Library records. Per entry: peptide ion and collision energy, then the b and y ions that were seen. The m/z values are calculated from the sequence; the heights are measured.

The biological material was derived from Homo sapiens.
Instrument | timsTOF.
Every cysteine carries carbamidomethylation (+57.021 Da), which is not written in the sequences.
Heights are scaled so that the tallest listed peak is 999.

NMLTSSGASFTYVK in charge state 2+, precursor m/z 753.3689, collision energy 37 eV
  246.09 522 "b2"
  246.18 277 "y2"
  359.17 610 "b3"
  409.24 297 "y3"
  460.22 461 "b4"
  510.29 292 "y4"
  657.36 323 "y5"
  691.31 138 "b7"
  744.39 302 "y6"
  815.43 415 "y7"
  872.45 589 "y8"
  959.48 415 "y9"
  1046.52 533 "y10"
  1147.56 999 "y11"
  1260.65 154 "y12"
  1359.62 292 "b13"

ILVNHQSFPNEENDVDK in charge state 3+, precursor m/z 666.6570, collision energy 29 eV
  227.18 290 "b2"
  360.16 543 "y6^2+"
  361.21 339 "y3"
  396.72 522 "b7^2+"
  470.26 239 "b8^2+"
  476.24 194 "y4"
  518.78 422 "b9^2+"
  530.23 999 "y9^2+"
  577.35 194 "b5"
  590.28 252 "y5"
  603.77 408 "y10^2+"
  640.33 408 "b11^2+"
  704.85 567 "b12^2+"
  705.40 287 "b6"
  719.32 290 "y6"
  792.44 332 "b7"
  836.86 200 "y14^2+"
  848.36 332 "y7"
  886.40 349 "y15^2+"
  939.50 674 "b8"
  942.94 456 "y16^2+"
  962.41 162 "y8"
  1059.46 304 "y9"
  1150.60 277 "b10"
  1206.53 373 "y10"
  1293.56 328 "y11"
  1421.62 142 "y12"

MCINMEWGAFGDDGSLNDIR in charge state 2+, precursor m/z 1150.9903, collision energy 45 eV
  288.20 454 "y2"
  292.08 195 "b2"
  403.23 999 "y3"
  405.16 141 "b3"
  517.27 313 "y4"
  519.21 272 "b4"
  630.36 354 "y5"
  650.25 232 "b5"
  717.39 581 "y6"
  774.41 522 "y7"
  779.29 286 "b6"
  889.44 245 "y8"
  965.37 500 "b7"
  1004.46 450 "y9"
  1022.39 309 "b8"
  1061.49 463 "y10"
  1093.43 123 "b9"
  1208.55 236 "y11"
  1240.49 263 "b10"
  1279.59 168 "y12"
  1297.52 109 "b11"
  1336.61 318 "y13"
  1522.69 186 "y14"
  1651.73 159 "y15"
  1671.62 236 "b15"

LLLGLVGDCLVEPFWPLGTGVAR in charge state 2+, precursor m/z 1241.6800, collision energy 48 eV
  402.25 280 "y4"
  503.29 439 "y5"
  510.36 331 "b5"
  560.32 527 "y6"
  609.43 458 "b6"
  666.45 546 "b7"
  770.45 486 "y8"
  781.48 131 "b8"
  941.51 663 "b9"
  956.53 360 "y9"
  1054.60 224 "b10"
  1103.60 149 "y10"
  1153.66 135 "b11"
  1200.65 999 "y11"
  1282.71 579 "b12"
  1329.69 285 "y12"

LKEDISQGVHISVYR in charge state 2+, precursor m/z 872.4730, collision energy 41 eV
  437.25 763 "y3"
  524.28 625 "y4"
  637.37 560 "y5"
  774.43 560 "y6"
  871.45 845 "b8"
  873.49 601 "y7"
  930.52 422 "y8"
  970.52 414 "b9"
  1058.57 999 "y9"
  1145.61 195 "y10"

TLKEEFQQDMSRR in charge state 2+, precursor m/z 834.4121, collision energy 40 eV
  215.14 988 "b2"
  472.28 966 "b4"
  748.39 688 "b6"
  920.44 666 "y7"
  1196.55 522 "y9"
  1250.57 999 "b10"
  1453.69 411 "y11"